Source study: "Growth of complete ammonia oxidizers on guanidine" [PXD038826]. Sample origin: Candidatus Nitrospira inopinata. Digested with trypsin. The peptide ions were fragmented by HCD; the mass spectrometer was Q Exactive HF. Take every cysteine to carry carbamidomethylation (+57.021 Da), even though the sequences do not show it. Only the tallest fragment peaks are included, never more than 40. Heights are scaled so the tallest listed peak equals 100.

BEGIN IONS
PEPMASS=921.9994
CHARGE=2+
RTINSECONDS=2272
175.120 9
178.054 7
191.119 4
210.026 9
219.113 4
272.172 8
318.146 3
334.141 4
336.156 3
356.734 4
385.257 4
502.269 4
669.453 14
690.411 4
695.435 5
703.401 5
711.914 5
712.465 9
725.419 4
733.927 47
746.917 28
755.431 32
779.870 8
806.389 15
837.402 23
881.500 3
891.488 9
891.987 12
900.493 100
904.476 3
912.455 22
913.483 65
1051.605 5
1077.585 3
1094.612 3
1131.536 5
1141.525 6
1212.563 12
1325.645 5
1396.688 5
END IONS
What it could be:
1) AFDSPTLGLGGDK[Carbamyl]RLPR: tentative
Precursor neutral mass: 1841.984 Da
Assigned peaks:
175.120 y1
272.172 y2
385.257 y3
712.465 y5
711.914 y13(2+)
755.431 y14(2+)
219.113 b2
334.141 b3
1131.536 b12
695.435 y5-NH3
1094.612 y10-NH3
703.401 y13-NH3(2+)
746.917 y14-NH3(2+)
191.119 a2
913.483 precursor-NH3(2+)